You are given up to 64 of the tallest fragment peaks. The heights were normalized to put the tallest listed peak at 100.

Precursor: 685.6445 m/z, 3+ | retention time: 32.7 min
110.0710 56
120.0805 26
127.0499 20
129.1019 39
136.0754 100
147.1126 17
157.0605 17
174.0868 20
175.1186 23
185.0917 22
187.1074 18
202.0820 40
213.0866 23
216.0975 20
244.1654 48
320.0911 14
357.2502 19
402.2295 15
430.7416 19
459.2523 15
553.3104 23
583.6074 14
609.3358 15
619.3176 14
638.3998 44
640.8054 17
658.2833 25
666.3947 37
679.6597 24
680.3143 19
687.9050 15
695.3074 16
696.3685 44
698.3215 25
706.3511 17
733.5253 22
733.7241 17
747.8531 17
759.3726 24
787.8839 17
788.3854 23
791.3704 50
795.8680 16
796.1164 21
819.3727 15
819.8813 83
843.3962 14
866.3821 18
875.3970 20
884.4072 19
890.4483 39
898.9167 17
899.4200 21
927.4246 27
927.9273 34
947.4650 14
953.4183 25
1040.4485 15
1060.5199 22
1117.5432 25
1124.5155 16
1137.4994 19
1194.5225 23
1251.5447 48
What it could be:
- NSSQGSVDVSM(+15.99)GH(+57.02)SSFISR (50%)
- NSSQGSVD(+57.02)VSM(+15.99)GHSSFISR (15%)
- something unlisted (35%)
The fragments leave the site open.
Observed mass: 2053.912 Da
Ion assignments for the first candidate: 175.1186 -> y1, 609.3358 -> y5, 696.3685 -> y6, 890.4483 -> y7, 947.4650 -> y8, 640.8054 -> y11^2+, 698.3215 -> y12^2+, 747.8531 -> y13^2+, 791.3704 -> y14^2+, 819.8813 -> y15^2+, 927.4246 -> y17^2+, 202.0820 -> b2, 1117.5432 -> y10-CH4SO, 759.3726 -> y14-CH4SO^2+, 787.8839 -> y15-CH4SO^2+, 875.3970 -> y16-NH3^2+, 174.0868 -> a2, 110.0710 -> imm(H), 120.0805 -> imm(F), 788.3854 -> y15-CH4SO^2+ iso1, 927.9273 -> y17^2+ iso1

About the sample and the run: The specimen is from Homo sapiens. Recorded for this sample: material: immunoprecipitated FOXK2 protein; extract: FOXK2 immunoprecipitation, S-Trap digest. Protein cleavage by trypsin. The instrument in this experiment was Orbitrap Fusion Lumos; ions were fragmented by HCD.